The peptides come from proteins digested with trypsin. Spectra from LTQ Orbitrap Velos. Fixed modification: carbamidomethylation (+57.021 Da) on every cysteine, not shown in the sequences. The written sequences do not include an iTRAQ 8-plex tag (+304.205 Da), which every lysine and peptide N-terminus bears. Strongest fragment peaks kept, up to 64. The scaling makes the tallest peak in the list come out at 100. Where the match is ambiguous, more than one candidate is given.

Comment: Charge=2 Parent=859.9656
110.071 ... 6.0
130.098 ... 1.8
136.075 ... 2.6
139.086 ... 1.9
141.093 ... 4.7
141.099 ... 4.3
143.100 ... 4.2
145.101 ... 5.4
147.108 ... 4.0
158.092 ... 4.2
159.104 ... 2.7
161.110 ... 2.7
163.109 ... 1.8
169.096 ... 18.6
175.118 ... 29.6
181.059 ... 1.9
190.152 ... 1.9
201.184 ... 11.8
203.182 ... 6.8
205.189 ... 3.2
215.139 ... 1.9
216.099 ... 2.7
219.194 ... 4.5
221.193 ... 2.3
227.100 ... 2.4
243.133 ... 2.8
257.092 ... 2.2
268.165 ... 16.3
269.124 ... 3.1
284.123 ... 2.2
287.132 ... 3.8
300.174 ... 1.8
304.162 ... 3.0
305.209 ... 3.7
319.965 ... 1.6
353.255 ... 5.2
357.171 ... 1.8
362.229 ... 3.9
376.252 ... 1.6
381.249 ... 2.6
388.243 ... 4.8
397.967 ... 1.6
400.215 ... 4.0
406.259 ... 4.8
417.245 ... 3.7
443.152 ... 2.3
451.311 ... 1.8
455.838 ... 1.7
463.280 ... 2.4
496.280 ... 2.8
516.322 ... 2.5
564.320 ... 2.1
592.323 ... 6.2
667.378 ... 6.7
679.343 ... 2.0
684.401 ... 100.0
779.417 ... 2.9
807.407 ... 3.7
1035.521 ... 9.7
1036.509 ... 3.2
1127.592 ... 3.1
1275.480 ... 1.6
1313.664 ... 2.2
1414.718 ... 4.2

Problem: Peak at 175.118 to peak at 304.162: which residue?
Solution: They sit 129.044 apart, and that matches glutamate (E) (residue mass 129.043).

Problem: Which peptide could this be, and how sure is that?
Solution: TGQ(+0.98)SQLDPAVIER
Posterior probability: 0.99

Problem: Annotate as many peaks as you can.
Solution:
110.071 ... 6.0 unassigned
130.098 ... 1.8 unassigned
136.075 ... 2.6 unassigned
139.086 ... 1.9 unassigned
141.093 ... 4.7 unassigned
141.099 ... 4.3 unassigned
143.100 ... 4.2 unassigned
145.101 ... 5.4 unassigned
147.108 ... 4.0 unassigned
158.092 ... 4.2 y1-NH3+
159.104 ... 2.7 unassigned
161.110 ... 2.7 unassigned
163.109 ... 1.8 unassigned
169.096 ... 18.6 int PA
175.118 ... 29.6 y1+
181.059 ... 1.9 unassigned
190.152 ... 1.9 unassigned
201.184 ... 11.8 unassigned
203.182 ... 6.8 unassigned
205.189 ... 3.2 unassigned
215.139 ... 1.9 int IE-CO
216.099 ... 2.7 int SQ
219.194 ... 4.5 unassigned
221.193 ... 2.3 unassigned
227.100 ... 2.4 unassigned
243.133 ... 2.8 int IE
257.092 ... 2.2 unassigned
268.165 ... 16.3 int PAV
269.124 ... 3.1 unassigned
284.123 ... 2.2 int DPA
287.132 ... 3.8 y2-NH3+
300.174 ... 1.8 unassigned
304.162 ... 3.0 y2+
305.209 ... 3.7 intact tag
319.965 ... 1.6 unassigned
353.255 ... 5.2 unassigned
357.171 ... 1.8 unassigned
362.229 ... 3.9 unassigned
376.252 ... 1.6 unassigned
381.249 ... 2.6 int PAVI
388.243 ... 4.8 unassigned
397.967 ... 1.6 unassigned
400.215 ... 4.0 y7++
406.259 ... 4.8 b1+
417.245 ... 3.7 y3+
443.152 ... 2.3 unassigned
451.311 ... 1.8 unassigned
455.838 ... 1.7 unassigned
463.280 ... 2.4 b2+
496.280 ... 2.8 unassigned
516.322 ... 2.5 unassigned
564.320 ... 2.1 a3+
592.323 ... 6.2 b3+
667.378 ... 6.7 y6-NH3+
679.343 ... 2.0 b4+
684.401 ... 100.0 y6+
779.417 ... 2.9 a5+
807.407 ... 3.7 b5+
1035.521 ... 9.7 b7+
1036.509 ... 3.2 unassigned
1127.592 ... 3.1 y10+
1275.480 ... 1.6 unassigned
1313.664 ... 2.2 y12+
1414.718 ... 4.2 unassigned

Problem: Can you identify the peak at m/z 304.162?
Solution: The ion y2+ gives the peak at m/z 304.162; it corresponds to the last 2 residues (ER), charge 1+.

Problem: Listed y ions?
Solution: y1, y2, y3, y6, y7, y10 and y12.